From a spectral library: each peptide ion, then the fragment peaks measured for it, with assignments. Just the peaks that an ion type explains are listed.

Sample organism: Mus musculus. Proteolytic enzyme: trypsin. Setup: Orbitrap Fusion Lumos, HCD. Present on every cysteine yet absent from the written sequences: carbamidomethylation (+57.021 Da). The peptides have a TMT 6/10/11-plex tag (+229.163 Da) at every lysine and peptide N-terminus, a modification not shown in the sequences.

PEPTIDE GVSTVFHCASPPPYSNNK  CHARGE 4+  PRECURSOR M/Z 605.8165
[120.081,6] F immonium; [136.076,3] Y immonium; [202.082,3] int. SN; [230.170,40] whole tag; [285.135,3] int. FH; [376.276,27] y1
[386.260,4] b2; [455.229,3] int. PPPY; [455.281,4] b3-18; [473.292,9] b3; [479.271,16] b7^2; [490.318,23] y2
[556.329,6] b4-18; [559.286,21] b8^2; [574.339,17] b4; [587.335,6] y3-17; [594.805,23] b9^2; [629.315,100] b10-18^2
[638.321,68] b10^2; [638.822,74] b10^2+i; [645.412,4] a5; [673.407,25] b5; [674.366,12] y4-17; [686.847,3] b11^2
[687.349,3] b11^2+i; [691.393,35] y4; [792.481,3] a6; [820.475,40] b6; [837.429,6] y5-17; [854.455,9] y5
[933.497,3] y6-18; [934.484,7] y6-17; [951.507,11] y6; [957.534,11] b7; [1117.562,3] b8; [1257.621,3] b10-18
[1258.625,4] b10-18+i
Estimated confidence: firm, 99%

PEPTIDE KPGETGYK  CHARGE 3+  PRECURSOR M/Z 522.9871
[136.076,2] Y immonium; [155.081,2] int. PG; [230.170,50] whole tag; [284.124,4] int. PGE; [294.218,19] b1^2; [371.255,3] b3^2
[376.276,20] y1; [435.777,14] b4^2; [486.300,5] b5^2; [490.767,4] y7^2; [514.812,8] b6^2; [516.984,8] precursor-18^3
[539.340,9] y2; [559.433,8] a1; [587.429,24] b1; [596.361,18] y3; [697.409,24] y4; [826.453,4] y5
[842.550,2] a4; [870.545,4] b4; [883.472,14] y6; [962.515,5] y7-18; [980.525,100] y7; [1028.614,3] b6
[1163.681,3] a7; [1191.678,3] b7
Estimated confidence: firm, 99%

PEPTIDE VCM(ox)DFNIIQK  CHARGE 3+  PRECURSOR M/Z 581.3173
[120.081,39] F immonium; [230.170,45] whole tag; [301.244,5] a1; [329.239,14] b1; [376.276,100] y1; [486.324,8] y2-18
[487.308,24] y2-17; [489.270,23] b2; [504.335,83] y2; [572.307,4] b3-64; [617.419,59] y3; [636.305,12] b3
[687.334,39] b4-64; [730.503,9] y4; [751.332,69] b4; [834.402,9] b5-64; [844.546,5] y5; [898.401,16] b5
[948.445,42] b6-64; [984.448,8] a6; [1012.443,57] b6; [1061.529,6] b7-64; [1097.533,5] a7; [1125.527,5] b7
Estimated confidence: firm, 99%

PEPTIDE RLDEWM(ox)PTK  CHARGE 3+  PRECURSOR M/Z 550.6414
[159.092,18] W immonium; [193.639,3] b1^2; [230.170,18] whole tag; [287.692,13] y3^2; [307.695,72] b3^2; [372.216,36] b4^2
[376.276,34] y1; [386.272,3] b1; [459.313,3] y2-18; [465.256,25] b5^2; [477.323,31] y2; [529.308,77] precursor-64^3
[538.773,9] b6^2; [556.365,4] y3-18; [574.376,100] y3; [597.356,15] b3-17; [614.382,18] b3; [657.413,19] y4-64
[715.432,4] a4; [726.398,28] b4-17; [743.424,20] b4; [843.492,5] y5-64; [901.508,12] a5; [912.477,11] b5-17
[929.502,21] b5; [972.533,9] y6-64; [1012.539,14] b6-64; [1076.537,3] b6
Estimated confidence: firm, 99%

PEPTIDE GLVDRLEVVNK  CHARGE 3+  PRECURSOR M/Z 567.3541
[230.170,88] whole tag; [376.276,100] y1; [400.275,10] b2; [490.319,20] y2; [499.344,14] b3; [506.804,10] b7^2
[543.846,14] y7^2; [572.361,16] y3-17; [586.377,14] a4; [589.388,22] y3; [614.365,20] b4; [753.445,17] b5-17
[866.529,10] b6-17; [995.573,10] b7-17
Estimated confidence: firm, 99%